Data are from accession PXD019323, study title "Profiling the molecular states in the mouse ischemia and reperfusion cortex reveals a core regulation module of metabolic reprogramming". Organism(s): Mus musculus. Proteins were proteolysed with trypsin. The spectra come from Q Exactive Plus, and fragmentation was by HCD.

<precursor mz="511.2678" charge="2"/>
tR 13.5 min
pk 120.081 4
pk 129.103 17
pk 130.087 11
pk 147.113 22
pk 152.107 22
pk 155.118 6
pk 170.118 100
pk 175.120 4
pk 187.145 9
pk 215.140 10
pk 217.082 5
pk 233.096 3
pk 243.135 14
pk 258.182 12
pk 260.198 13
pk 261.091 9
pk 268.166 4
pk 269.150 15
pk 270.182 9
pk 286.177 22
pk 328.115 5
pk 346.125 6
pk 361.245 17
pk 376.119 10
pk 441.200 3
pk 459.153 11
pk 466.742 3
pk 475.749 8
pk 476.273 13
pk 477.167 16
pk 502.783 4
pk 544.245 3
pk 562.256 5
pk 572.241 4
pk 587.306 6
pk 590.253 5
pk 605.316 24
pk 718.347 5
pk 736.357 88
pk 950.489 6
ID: AK[hydroxyisobutyryl]MEDTLK
Confidence: 0.90
Alternative assignments: none
Calculated monoisotopic mass: 1020.5161 Da; Mass error: +4.8 ppm; Matched intensity: 66%; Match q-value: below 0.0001; From protein: Glycine--tRNA ligase (Gars1, Q9CZD3); Residues: 112-119; Protein's organism: Mus musculus
Marked peaks: 129.103 (y1-H2O), 130.087 (y1-NH3), 147.113 (y1), 187.145 (int TL-CO), 215.140 (int TL), 217.082 (int DT), 233.096 (int ME-CO), 258.182 (a2), 260.198 (y2), 261.091 (int ME), 268.166 (b2-H2O), 269.150 (b2-NH3), 286.177 (b2), 328.115 (int EDT-H2O), 346.125 (int EDT), 361.245 (y3), 376.119 (int MED), 466.742 (y7-H2O++), 475.749 (y7++), 476.273 (y4), 477.167 (int MEDT), 587.306 (y5-H2O), 590.253 (int K[hydroxyisobutyryl]MED), 605.316 (y5), 718.347 (y6-H2O), 736.357 (y6), 950.489 (y7)